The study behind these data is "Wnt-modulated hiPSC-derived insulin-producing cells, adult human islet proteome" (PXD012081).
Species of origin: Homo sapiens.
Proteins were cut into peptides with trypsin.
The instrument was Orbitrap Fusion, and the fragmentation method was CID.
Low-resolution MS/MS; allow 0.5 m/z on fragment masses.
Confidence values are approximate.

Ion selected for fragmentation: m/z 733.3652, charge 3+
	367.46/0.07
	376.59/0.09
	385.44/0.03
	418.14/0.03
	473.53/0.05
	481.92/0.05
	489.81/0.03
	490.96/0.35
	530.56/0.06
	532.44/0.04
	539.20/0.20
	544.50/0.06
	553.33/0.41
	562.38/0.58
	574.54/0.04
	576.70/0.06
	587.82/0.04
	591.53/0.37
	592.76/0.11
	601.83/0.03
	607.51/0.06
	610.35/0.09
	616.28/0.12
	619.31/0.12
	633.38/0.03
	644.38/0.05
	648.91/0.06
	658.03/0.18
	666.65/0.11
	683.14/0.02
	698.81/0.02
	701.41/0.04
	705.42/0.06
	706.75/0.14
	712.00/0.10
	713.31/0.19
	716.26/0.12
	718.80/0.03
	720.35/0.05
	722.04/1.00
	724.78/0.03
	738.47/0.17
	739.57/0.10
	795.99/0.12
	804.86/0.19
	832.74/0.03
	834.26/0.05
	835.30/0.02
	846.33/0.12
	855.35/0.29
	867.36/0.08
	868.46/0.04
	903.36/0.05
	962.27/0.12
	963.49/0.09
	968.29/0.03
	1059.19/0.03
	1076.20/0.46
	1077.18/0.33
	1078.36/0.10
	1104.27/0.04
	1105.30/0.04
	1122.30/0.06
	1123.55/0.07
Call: (tmt)-M(ox)AQEEQNPGTEFTNK(tmt) [0.99]
Mods: a TMT 6/10/11-plex tag on the N-terminus, oxidation on M1 and a TMT 6/10/11-plex tag on K15
Elemental formula: C87[13C]8H150N22[15N]2O33S
Calculated monoisotopic mass: 2197.0727 Da
Precursor mass error: +0.5 ppm
Intensity explained: 49%
Source protein: Cytochrome P450 2S1 (CYP2S1, Q96SQ9)
Residues: 276-290
Species: Homo sapiens
Order taken from the database: M1-E4, P8-G9, N14-K15
Fragment assignments: 539.20 b7++ | 591.53 y3 | 616.28 b9++ | 619.31 y9++ | 666.65 b10++ | 705.42 b4 | 720.35 y4-H2O | 722.04 b11-H2O++ | 738.47 y4 | 739.57 y4 iso1 | 804.86 b12++ | 834.26 b5 | 835.30 b5 iso1 | 855.35 b13++ | 867.36 y5 | 868.46 y5 iso1 | 962.27 b6 | 1076.20 b7 | 1077.18 b7 iso1